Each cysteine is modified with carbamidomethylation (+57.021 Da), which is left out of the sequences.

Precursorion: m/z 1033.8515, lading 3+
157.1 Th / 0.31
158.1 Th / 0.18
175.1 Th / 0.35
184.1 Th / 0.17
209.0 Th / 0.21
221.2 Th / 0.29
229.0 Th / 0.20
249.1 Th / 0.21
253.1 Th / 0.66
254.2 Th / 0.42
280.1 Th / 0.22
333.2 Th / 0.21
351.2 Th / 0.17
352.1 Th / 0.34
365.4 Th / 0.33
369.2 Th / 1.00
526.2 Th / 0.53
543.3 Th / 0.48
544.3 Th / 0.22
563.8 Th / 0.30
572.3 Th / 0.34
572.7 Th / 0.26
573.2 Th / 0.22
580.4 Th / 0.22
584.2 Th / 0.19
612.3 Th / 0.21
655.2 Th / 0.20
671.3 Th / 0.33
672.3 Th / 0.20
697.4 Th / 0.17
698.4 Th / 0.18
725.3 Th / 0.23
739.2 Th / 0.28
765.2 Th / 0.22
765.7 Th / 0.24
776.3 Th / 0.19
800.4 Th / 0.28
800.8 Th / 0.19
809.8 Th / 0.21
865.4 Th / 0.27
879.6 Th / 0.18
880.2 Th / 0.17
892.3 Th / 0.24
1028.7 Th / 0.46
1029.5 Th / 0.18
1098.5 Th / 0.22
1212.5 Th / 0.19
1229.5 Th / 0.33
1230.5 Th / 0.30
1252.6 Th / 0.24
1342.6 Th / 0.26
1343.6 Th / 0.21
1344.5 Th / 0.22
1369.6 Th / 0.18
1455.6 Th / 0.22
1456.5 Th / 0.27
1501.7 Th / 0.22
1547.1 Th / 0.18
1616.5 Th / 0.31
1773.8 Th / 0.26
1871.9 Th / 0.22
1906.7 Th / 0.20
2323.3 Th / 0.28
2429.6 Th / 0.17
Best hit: RPDGSVIRFDGNACVLLNNNSEQPIGTR (secure, 99%)
Modified residues: only the fixed ones; Molecular formula: C129H211N43O44S; Monoisotopic mass: 3098.5316 Da; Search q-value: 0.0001; Source protein: Large ribosomal subunit protein uL14 (rplN, P0ADY5); Location: 71-98; Organism: Escherichia coli
Fragment ions:
157.1 Th / 0.31 y1-H2O
158.1 Th / 0.18 ?
175.1 Th / 0.35 y1
184.1 Th / 0.17 ?
209.0 Th / 0.21 ?
221.2 Th / 0.29 ?
229.0 Th / 0.20 ?
249.1 Th / 0.21 ?
253.1 Th / 0.66 ?
254.2 Th / 0.42 ?
280.1 Th / 0.22 ?
333.2 Th / 0.21 y3
351.2 Th / 0.17 b3-H2O
352.1 Th / 0.34 b3-NH3
365.4 Th / 0.33 ?
369.2 Th / 1.00 b3
526.2 Th / 0.53 y5-NH3
543.3 Th / 0.48 y5
544.3 Th / 0.22 y5 M+1
563.8 Th / 0.30 ?
572.3 Th / 0.34 b10 2+
572.7 Th / 0.26 ?
573.2 Th / 0.22 ?
580.4 Th / 0.22 ?
584.2 Th / 0.19 a6
612.3 Th / 0.21 b6
655.2 Th / 0.20 ?
671.3 Th / 0.33 y6
672.3 Th / 0.20 ?
697.4 Th / 0.17 a7
698.4 Th / 0.18 ?
725.3 Th / 0.23 b7
739.2 Th / 0.28 ?
765.2 Th / 0.22 ?
765.7 Th / 0.24 ?
776.3 Th / 0.19 ?
800.4 Th / 0.28 y7
800.8 Th / 0.19 ?
809.8 Th / 0.21 ?
865.4 Th / 0.27 ?
879.6 Th / 0.18 b16 2+
880.2 Th / 0.17 ?
892.3 Th / 0.24 y24 3+
1028.7 Th / 0.46 b9
1029.5 Th / 0.18 ?
1098.5 Th / 0.22 ?
1212.5 Th / 0.19 y11-NH3
1229.5 Th / 0.33 y11
1230.5 Th / 0.30 y11 M+1
1252.6 Th / 0.24 ?
1342.6 Th / 0.26 y12
1343.6 Th / 0.21 y12 M+1
1344.5 Th / 0.22 ?
1369.6 Th / 0.18 ?
1455.6 Th / 0.22 y13
1456.5 Th / 0.27 ?
1501.7 Th / 0.22 ?
1547.1 Th / 0.18 ?
1616.5 Th / 0.31 ?
1773.8 Th / 0.26 ?
1871.9 Th / 0.22 ?
1906.7 Th / 0.20 ?
2323.3 Th / 0.28 ?
2429.6 Th / 0.17 ?

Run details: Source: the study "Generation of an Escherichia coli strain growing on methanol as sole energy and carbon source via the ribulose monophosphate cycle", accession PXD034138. The sample was taken from Escherichia coli. Conditions of this sample: material: cells. The protein sample was treated with trypsin for digestion. Acquired on Orbitrap Fusion Lumos. Fragment tolerance: 0.5 m/z.